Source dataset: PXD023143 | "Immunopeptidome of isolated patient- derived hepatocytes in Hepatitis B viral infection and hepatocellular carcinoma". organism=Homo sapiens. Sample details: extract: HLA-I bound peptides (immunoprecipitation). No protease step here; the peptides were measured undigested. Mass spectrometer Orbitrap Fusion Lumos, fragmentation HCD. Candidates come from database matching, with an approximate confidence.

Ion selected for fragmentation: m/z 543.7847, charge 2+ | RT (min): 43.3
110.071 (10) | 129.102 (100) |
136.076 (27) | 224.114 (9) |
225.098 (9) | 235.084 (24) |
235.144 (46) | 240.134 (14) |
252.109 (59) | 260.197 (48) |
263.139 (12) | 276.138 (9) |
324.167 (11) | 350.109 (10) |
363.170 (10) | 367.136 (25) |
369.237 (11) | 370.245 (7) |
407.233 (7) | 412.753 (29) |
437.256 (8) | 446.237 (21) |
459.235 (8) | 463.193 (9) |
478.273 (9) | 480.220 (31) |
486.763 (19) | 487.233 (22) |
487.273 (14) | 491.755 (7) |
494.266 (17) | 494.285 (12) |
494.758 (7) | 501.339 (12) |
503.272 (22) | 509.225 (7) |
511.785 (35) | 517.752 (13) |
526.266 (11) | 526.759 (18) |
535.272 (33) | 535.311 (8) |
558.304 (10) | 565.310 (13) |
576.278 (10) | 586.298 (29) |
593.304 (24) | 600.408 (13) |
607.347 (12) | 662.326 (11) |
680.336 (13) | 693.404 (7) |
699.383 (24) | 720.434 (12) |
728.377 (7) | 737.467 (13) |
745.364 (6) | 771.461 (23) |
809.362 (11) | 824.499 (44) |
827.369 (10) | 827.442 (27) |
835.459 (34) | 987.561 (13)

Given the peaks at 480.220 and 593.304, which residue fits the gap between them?
Taking the difference yields 113.084, in agreement with leucine or isoleucine (L/I), residue mass 113.084.

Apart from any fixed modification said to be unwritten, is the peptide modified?
Yes. Modification(s): oxidation on M7.

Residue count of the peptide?
A total of 9 residues.

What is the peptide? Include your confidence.
NHDIISM(+15.99)KL
Probability: 0.99

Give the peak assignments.
m/z 252.11: b2
m/z 260.20: y2
m/z 511.79: precursor-CH4SO 2+
m/z 835.46: y7
m/z 535.27: precursor-NH3 2+
m/z 480.22: b4
m/z 367.14: b3
m/z 593.30: b5
m/z 235.08: b2-NH3
m/z 771.46: y7-CH4SO
m/z 486.76: y8 2+
m/z 494.27: y4
m/z 565.31: a5
m/z 680.34: b6
m/z 607.35: y5
m/z 720.43: y6
m/z 809.36: b7-H2O
m/z 662.33: b6-H2O
m/z 827.37: b7
m/z 110.07: imm(H)
m/z 363.17: int. SM(+15.99)K
m/z 350.11: b3-NH3
m/z 576.28: b5-NH3
m/z 463.19: b4-NH3
m/z 224.11: a2
m/z 407.23: y3
Probably mixed in: VYSHVIQKL (2+, m/z 543.82): b2 263.14, b4 487.23, y4 501.34, b5 586.30, y5 600.41, b6 699.38, y6 737.47, y7 824.50, b7 827.44, y8 987.56